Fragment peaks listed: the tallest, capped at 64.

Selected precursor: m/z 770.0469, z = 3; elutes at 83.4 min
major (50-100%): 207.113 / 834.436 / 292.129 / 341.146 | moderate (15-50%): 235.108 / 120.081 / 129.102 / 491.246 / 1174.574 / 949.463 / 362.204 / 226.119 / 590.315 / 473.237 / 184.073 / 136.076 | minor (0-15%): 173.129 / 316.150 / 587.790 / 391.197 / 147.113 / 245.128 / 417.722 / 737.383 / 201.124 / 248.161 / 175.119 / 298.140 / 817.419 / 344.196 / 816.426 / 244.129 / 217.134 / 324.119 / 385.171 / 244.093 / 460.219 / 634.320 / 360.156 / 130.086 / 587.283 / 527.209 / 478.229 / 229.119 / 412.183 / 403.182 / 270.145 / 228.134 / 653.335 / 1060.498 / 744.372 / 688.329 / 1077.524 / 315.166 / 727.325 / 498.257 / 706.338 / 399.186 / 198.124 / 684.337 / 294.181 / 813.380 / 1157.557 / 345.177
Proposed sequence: SFGVSIDSLNNPQDPFVENTK
Conf.: confident, 99%
Precursor error: +7.3 ppm; Intensity explained: 87%; Neutral mass: 2307.119 Da; Stretches of unproven order: S1-F2, I6-D7, S8-N11
Interpreted peaks: 207.113 = a2, 834.436 = y7, 292.129 = b3, 341.146 = int PQD, 235.108 = b2, 120.081 = imm(F), 129.102 = y1-H2O, 491.246 = y4, 1174.574 = y10, 949.463 = y8, 362.204 = y3, 226.119 = int PQ, 590.315 = y5, 473.237 = y4-H2O, 173.129 = int SI-CO, 316.150 = int SID, 587.790 = y10 2+, 391.197 = b4, 147.113 = y1, 245.128 = int PF, 417.722 = y7 2+, 737.383 = y6, 201.124 = int SI, 248.161 = y2, 298.140 = int SID-H2O, 344.196 = y3-H2O, 816.426 = y7-H2O, 244.129 = int GVS, 217.134 = int PF-CO, 244.093 = int QD, 460.219 = b5-H2O, 360.156 = int DPF, 130.086 = y1-NH3, 587.283 = int PFVEN, 478.229 = b5, 229.119 = int ID, 403.182 = int SIDS, 228.134 = int LN, 1060.498 = y9-NH3, 688.329 = b7-H2O, 1077.524 = y9, 315.166 = int SLN, 706.338 = b7, 198.124 = int PQ-CO, 684.337 = int PQDPFV, 1157.557 = y10-NH3, 345.177 = y3-NH3

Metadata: Biological source: Homo sapiens. Recorded for this sample: clinical group: histologically normal; time: fetal; material: liver; extract: basic reversed-phase peptide fractionation; method: basic reversed-phase fractionation, LTQ Orbitrap Elite; fraction: 17. Fragmented using HCD.